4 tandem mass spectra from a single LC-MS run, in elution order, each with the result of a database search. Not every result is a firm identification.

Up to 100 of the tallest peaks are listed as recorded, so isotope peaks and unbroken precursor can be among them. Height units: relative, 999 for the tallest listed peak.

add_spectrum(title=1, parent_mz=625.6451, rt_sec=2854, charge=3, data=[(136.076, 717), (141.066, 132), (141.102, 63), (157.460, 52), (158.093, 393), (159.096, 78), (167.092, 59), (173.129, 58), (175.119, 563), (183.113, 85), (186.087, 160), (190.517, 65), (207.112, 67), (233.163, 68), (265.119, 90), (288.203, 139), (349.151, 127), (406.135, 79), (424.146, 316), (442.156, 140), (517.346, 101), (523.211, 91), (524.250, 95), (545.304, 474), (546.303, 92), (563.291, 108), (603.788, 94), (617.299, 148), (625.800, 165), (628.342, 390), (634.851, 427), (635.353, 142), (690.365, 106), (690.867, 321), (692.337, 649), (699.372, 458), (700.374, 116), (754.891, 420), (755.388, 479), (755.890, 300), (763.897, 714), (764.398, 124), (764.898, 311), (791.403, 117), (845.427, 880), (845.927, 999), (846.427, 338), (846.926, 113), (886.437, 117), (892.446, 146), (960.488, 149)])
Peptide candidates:
  NAYEESLDH[+57.0215]LETLKR: 30%
  NAYEESLDHLE[+57.0215]TLKR: 5%
Too few site-determining ions to place the modification firmly.
Peak identities under the best match:
* 175.119 = y1+
* 517.346 = y4+
* 634.851 = y10++
* 699.372 = y11++
* 763.897 = y12++
* 845.427 = y13++
* 186.087 = b2+
* 349.151 = b3+
* 690.365 = y11-H2O++
* 690.867 = y11-NH3++
* 754.891 = y12-H2O++
* 755.388 = y12-NH3++
* 158.093 = a2+
* 136.076 = Y immonium
* 159.096 = a2+ M+1
* 635.353 = y10++ M+1
* 755.890 = y12-NH3++ M+1
* 764.398 = y12++ M+1
* 845.927 = y13++ M+1
* 846.427 = y13++ M+2
* 846.926 = y13++ M+3

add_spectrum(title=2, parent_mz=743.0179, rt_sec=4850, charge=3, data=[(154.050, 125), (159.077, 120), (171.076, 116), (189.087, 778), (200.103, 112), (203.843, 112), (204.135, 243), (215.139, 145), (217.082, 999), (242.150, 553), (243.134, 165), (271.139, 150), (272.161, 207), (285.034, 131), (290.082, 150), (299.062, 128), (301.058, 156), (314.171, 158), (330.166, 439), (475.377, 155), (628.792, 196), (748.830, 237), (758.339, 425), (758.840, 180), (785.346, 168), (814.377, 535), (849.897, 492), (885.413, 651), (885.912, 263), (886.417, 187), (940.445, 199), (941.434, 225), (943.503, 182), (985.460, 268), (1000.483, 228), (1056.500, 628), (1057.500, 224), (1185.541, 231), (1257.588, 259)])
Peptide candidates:
  SELQAALEEAEASLEH[+57.0215]EEGK: 45%
  SELQAALEEAEASLE[+57.0215]HEEGK: 10%
  SELQAALEEAEASLEHE[+57.0215]EGK: 10%
  SELQAALEEAEASLEHEE[+57.0215]GK: 10%
Too few site-determining ions to place the modification firmly.
Peak identities under the best match:
* 204.135 = y2+
* 785.346 = y6+
* 985.460 = y8+
* 1056.500 = y9+
* 1185.541 = y10+
* 628.792 = y11++
* 814.377 = y14++
* 849.897 = y15++
* 885.413 = y16++
* 217.082 = b2+
* 330.166 = b3+
* 748.830 = y13-H2O++
* 940.445 = y17-H2O++
* 189.087 = a2+
* 159.077 = int AS
* 200.103 = int QA
* 215.139 = int EL-CO
* 242.150 = int LQ
* 243.134 = int EL
* 271.139 = int QAA
* 272.161 = int ASL
* 314.171 = int ALE
* 885.912 = y16++ M+1
* 886.417 = y16++ M+2
* 1057.500 = y9+ M+1

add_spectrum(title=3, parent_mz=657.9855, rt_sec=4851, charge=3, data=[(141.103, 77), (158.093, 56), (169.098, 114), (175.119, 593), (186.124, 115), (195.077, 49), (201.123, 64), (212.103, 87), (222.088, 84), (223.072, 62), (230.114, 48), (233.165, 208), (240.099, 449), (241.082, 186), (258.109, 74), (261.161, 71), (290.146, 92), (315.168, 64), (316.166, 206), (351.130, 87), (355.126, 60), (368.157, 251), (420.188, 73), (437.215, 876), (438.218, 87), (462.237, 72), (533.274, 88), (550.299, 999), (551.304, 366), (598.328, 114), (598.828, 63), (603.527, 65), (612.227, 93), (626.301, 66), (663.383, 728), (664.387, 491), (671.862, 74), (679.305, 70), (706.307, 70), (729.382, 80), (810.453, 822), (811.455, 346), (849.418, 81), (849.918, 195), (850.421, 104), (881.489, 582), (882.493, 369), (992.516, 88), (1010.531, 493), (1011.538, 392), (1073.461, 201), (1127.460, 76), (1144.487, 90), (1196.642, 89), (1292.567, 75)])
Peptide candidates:
  EQQEDFK[+57.0215]EAFLLFDR: 75%
Peak identities:
* 175.119 = y1+
* 290.146 = y2+
* 437.215 = y3+
* 550.299 = y4+
* 663.383 = y5+
* 810.453 = y6+
* 881.489 = y7+
* 1010.531 = y8+
* 598.328 = y9++
* 671.862 = y10++
* 729.382 = y11++
* 258.109 = b2+
* 158.093 = y1-NH3+
* 420.188 = y3-NH3+
* 533.274 = y4-NH3+
* 992.516 = y8-H2O+
* 849.418 = y13-NH3++
* 240.099 = b2-H2O+
* 241.082 = b2-NH3+
* 368.157 = b3-H2O+
* 612.227 = b5-H2O+
* 1073.461 = b8-H2O+
* 1144.487 = b9-H2O+
* 230.114 = a2+
* 233.165 = int FL-CO
* 261.161 = int FL
* 315.168 = int K[+57.0215]E
* 462.237 = int FK[+57.0215]E
* 438.218 = y3+ M+1
* 551.304 = y4+ M+1
* 598.828 = y9++ M+1
* 664.387 = y5+ M+1
* 811.455 = y6+ M+1
* 882.493 = y7+ M+1
* 1011.538 = y8+ M+1

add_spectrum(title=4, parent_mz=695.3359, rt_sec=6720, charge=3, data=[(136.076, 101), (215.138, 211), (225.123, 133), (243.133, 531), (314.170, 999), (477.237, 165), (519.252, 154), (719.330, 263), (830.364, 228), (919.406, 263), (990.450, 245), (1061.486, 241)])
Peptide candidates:
  [+27.9949]-TLAYLFSGAAAAAEAESGGGGGK: 40%
Peak identities:
* 519.252 = y7+
* 719.330 = y9+
* 919.406 = y11+
* 990.450 = y12+
* 1061.486 = y13+
* 243.133 = b2+
* 314.170 = b3+
* 477.237 = b4+
* 830.364 = y10-H2O+
* 225.123 = b2-H2O+
* 215.138 = a2+
* 136.076 = Y immonium

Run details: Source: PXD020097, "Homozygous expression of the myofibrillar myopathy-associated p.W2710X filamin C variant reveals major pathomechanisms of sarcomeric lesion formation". Taxon: Mus musculus. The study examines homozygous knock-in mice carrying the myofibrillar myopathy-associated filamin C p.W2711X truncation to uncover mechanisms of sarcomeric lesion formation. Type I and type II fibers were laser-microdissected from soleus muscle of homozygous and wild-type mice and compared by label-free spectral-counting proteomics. Sample conditions: material: soleus muscle fiber sarcoplasm, laser-microdissected; extract: tryptic digest. Proteolysis: trypsin. Spectrometer: Q Exactive.